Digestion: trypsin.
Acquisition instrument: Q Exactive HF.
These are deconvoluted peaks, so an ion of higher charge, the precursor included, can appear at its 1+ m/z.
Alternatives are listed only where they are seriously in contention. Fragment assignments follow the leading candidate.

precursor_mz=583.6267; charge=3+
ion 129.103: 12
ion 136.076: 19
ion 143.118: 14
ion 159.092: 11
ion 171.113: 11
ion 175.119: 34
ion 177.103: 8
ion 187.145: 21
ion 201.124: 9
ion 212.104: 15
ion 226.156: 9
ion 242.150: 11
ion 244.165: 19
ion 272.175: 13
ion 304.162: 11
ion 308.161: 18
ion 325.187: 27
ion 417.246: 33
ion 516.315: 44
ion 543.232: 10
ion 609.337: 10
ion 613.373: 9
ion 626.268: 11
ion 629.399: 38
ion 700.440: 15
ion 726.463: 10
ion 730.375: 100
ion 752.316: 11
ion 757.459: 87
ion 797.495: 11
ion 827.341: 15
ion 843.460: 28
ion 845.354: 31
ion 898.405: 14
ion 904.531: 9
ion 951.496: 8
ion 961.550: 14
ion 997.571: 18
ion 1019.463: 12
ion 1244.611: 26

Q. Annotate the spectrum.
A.
y1: 175.119
y2: 304.162
y3: 417.246
y4: 516.315
y5: 629.399
y6: 700.440
y7: 757.459
y8: 904.531
y9: 961.550
b6: 543.232
b10: 845.354
b7-H2O: 626.268
b10-H2O: 827.341
internal GAL: 242.150

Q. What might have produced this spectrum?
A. HSFGGGTGSGFGALVLER, probability 99%

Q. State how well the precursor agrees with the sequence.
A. The calculated value is m/z 583.6287, and the resulting error is -3.4 ppm.